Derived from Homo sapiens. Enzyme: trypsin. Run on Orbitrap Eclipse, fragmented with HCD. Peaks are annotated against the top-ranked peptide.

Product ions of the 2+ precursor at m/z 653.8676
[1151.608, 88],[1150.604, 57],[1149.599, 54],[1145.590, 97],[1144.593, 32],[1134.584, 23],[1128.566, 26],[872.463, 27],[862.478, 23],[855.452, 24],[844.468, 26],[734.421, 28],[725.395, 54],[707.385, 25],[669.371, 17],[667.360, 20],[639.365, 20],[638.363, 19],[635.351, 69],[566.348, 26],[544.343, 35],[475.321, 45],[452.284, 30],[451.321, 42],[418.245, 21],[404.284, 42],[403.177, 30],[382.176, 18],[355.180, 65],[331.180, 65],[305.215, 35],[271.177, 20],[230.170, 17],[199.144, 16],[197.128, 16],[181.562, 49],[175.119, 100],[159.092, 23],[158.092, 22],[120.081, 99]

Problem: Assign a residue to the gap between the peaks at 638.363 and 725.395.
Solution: gap=87.032; residue=serine (S); residue mass=87.032

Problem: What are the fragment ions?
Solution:
- 175.119: y1 +R
- 669.371: y5
- 855.452: y6 +W
- 452.284: b1 +(+304.21)-F
- 638.363: b2 +W
- 725.395: b3 +S
- 872.463: b4 +F
- 158.092: y1-NH3
- 271.177: y2-NH3
- 418.245: y3-NH3
- 707.385: b3-H2O
- 844.468: a4
- 382.176: internal SFF
- 120.081: F immonium
- 159.092: W immonium
- 305.215: cleaved tag

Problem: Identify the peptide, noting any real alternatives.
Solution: (+304.21)-FWSFFLR
Match confidence: 0.99

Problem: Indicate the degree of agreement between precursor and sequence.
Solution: Theoretical m/z = 653.8670, thus error = +0.9 ppm.

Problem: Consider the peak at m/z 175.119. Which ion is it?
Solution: The peak at m/z 175.119 belongs to y1, i.e. the last residue (R), charge 1+.